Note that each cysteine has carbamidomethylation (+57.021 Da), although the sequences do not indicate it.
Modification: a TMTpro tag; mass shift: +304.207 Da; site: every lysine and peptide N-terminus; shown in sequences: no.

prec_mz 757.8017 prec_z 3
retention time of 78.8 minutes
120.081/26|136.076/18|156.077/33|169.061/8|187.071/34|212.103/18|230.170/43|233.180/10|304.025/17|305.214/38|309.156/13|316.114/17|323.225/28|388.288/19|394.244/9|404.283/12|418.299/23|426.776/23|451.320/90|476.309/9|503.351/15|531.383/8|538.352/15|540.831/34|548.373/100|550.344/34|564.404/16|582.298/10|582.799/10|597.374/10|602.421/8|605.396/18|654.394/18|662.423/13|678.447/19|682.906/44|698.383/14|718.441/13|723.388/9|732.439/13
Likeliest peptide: KDVEINGVFIPK
Chance of being right: 0.99
Mods: only the fixed ones
Molecular formula: C87[13C]21H178N18[15N]6O27
Theoretical neutral mass: 2270.3820 Da
Backbone bonds with an ion: 9 of 11
Precursor neutral mass: 2270.383 Da
Residues the ladder does not order: K1-D2, F9-I10
What each peak is: 120.081 immonium F, 305.214 whole tag, 426.776 b2^2, 451.320 y1, 476.309 b3^2, 540.831 b4^2, 548.373 y2, 597.374 b5^2, 654.394 b6^2, 682.906 b7^2, 732.439 b8^2

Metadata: The biological material was derived from Rattus norvegicus. Male Wistar rats were fed the direct thyroid toxicant propylthiouracil or the indirect toxicant phenytoin at two doses for 2 or 4 weeks, or 4 weeks plus 2 weeks recovery, with vehicle-diet controls, to study thyroid toxicity by multi-omics. Liver and thyroid proteomes were measured in TMTpro 16-plex mixes, each combining treatment groups, controls and a pooled reference. The runs here are the two fractions of one liver TMT mix. Experimental condition: strain: Wistar (RjHan:WI), male; material: liver; fraction: 1. Digestion: trypsin. Setup: Q Exactive HF, HCD.